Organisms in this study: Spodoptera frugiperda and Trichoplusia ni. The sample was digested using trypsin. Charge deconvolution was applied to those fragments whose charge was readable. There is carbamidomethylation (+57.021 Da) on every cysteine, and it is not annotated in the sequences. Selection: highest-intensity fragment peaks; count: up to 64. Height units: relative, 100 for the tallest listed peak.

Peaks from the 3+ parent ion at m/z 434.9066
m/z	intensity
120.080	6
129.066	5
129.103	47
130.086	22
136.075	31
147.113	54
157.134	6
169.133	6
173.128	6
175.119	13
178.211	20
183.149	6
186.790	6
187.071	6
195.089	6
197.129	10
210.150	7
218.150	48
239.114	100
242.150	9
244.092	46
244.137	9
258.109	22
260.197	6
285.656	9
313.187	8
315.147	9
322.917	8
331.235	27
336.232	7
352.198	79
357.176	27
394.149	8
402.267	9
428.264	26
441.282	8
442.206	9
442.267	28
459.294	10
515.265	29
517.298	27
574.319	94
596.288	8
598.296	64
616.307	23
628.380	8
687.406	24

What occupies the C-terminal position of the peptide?
Lysine, K.

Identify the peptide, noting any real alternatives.
THIYTLDQLAK
Assignment confidence: very strong, 99%

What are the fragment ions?
129.103 (y1-H2O), 130.086 (y1-NH3), 136.075 (Y immonium), 147.113 (y1), 218.150 (y2), 239.114 (b2), 242.150 (QL internal), 244.092 (DQ internal), 313.187 (QLA internal), 331.235 (y3), 352.198 (b3), 357.176 (LDQ internal), 441.282 (y4-H2O), 442.267 (y4-NH3), 459.294 (y4), 515.265 (b4), 574.319 (y5), 598.296 (b5-H2O), 616.307 (b5), 687.406 (y6)

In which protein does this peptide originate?
Deoxyribodipyrimidine photo-lyase (LOC113502134, A0A7E5WF40, Trichoplusia ni), residues 393 to 403 (shared; other genes: 1).